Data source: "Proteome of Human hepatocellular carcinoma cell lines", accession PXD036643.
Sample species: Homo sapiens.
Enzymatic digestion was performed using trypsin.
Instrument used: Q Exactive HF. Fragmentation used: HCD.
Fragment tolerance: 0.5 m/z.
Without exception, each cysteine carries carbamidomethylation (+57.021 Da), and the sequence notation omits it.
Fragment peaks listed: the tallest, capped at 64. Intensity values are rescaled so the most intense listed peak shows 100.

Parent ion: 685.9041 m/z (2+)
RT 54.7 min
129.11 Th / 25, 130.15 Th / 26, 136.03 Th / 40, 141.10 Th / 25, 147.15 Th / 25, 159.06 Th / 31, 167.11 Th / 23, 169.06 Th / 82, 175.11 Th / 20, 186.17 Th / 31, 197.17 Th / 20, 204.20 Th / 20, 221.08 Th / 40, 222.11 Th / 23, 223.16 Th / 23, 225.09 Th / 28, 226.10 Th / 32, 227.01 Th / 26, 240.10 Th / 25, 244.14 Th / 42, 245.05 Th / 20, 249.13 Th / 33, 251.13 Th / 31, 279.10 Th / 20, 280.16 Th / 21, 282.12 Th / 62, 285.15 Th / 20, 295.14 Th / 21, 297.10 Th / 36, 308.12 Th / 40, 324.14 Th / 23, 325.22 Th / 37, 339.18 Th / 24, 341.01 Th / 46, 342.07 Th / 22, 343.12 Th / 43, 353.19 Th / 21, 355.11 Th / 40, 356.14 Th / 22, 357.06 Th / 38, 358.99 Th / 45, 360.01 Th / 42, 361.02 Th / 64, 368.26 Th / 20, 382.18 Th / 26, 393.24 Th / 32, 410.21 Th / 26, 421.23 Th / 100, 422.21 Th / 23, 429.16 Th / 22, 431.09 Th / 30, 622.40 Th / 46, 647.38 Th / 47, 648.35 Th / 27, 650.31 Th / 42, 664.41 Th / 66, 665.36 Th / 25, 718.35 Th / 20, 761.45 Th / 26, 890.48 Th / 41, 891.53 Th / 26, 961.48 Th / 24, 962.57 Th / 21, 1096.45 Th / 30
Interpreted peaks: y1 147.15; y2 244.14; y6 664.41; y8 890.48; y9 961.48; b3 226.10; b4 297.10; b5 410.21; y1-NH3 130.15; y3-H2O 339.18; b4-H2O 279.10; a5 382.18; b2 or y1-H2O 129.11; y6 isotope 665.36; y8 isotope 891.53
Candidate: GAPALAPEPPLIPK (prob. 99%)
PTMs: none
Precursor mass error: -2.4 ppm
Bonds covered: 7 of 13
Protein: WD repeat-containing protein 81 (WDR81, Q562E7)
Position in protein: 594-607
Protein's organism: Homo sapiens
Termini: one end was not made by the enzyme
Residues whose order the peaks leave open: G1-P3, P7-E8, P9-I12